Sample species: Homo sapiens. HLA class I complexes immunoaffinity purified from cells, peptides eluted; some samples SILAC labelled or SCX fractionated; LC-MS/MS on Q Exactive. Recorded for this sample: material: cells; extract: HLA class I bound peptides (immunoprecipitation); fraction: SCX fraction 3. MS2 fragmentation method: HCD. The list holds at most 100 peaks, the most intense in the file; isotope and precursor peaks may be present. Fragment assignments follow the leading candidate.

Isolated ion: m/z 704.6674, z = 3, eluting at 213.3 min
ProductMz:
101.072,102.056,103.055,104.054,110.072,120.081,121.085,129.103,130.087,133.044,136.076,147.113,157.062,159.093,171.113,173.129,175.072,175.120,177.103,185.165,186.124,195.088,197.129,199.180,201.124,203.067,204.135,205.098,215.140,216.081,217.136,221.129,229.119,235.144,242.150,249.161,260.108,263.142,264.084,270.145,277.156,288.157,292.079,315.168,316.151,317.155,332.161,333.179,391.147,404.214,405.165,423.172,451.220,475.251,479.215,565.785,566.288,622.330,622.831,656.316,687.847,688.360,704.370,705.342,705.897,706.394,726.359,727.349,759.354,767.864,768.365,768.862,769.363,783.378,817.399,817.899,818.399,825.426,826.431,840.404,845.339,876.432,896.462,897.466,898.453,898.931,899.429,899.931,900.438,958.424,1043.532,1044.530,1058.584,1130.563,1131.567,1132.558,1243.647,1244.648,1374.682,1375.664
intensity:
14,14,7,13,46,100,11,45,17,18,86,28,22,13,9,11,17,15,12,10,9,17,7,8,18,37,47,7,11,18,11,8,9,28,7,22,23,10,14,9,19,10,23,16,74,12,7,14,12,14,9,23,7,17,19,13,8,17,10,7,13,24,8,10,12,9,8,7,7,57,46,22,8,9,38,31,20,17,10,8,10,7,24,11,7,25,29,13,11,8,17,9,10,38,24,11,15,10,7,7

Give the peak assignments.
y1 +K 147.113
y2 +G 204.135
y3 +Q(+0.98) 333.179
y4 +A 404.214
y5 +A 475.251
y7 +NV 688.360
y8 +H 825.426
y9 +A 896.462
y10 +F 1043.532
y11 +S 1130.563
y11^2 565.785
y12 +I 1243.647
y12^2 622.330
y13 +M 1374.682
y13^2 687.847
y14^2 +C(+57.02) 767.864
y15^2 +V 817.399
y16^2 +Y 898.931
b2 +SD 203.067
b3 +I 316.151
b4 +Y 479.215
y1-18 129.103
y1-17 130.087
y2-18 186.124
y3-18 315.168
y14-17^2 759.354
a2 175.072
a3 288.157
a4 451.220
internal VA 171.113
internal IS-28 173.129
internal IS 201.124
internal DI 229.119
internal YV-28 235.144
internal VAA 242.150
internal IY-28 249.161
internal VC(+57.02) 260.108
internal YV 263.142
internal C(+57.02)M-28 264.084
internal IY 277.156
internal C(+57.02)M 292.079
internal VC(+57.02)M 391.147
internal C(+57.02)MI 405.165
internal YVC(+57.02) 423.172
immonium M 104.054
immonium H 110.072
immonium F 120.081
immonium C(cam) 133.044
immonium Y 136.076
immonium F M+1 121.085
b3 M+1 317.155
y11^2 M+1 566.288
y12^2 M+1 622.831
y14^2 M+1 768.365
y14^2 M+2 768.862
y14^2 M+3 769.363
y15^2 M+1 817.899
y15^2 M+2 818.399
y8 M+1 826.431
y9 M+1 897.466
y16^2 M+1 899.429
y16^2 M+2 899.931
y16^2 M+3 900.438
y10 M+1 1044.530
y11 M+1 1131.567
y12 M+1 1244.648

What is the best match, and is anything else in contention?
1. SDIYVC(+57.02)MISFAHNVAAQ(+0.98)GK - 99%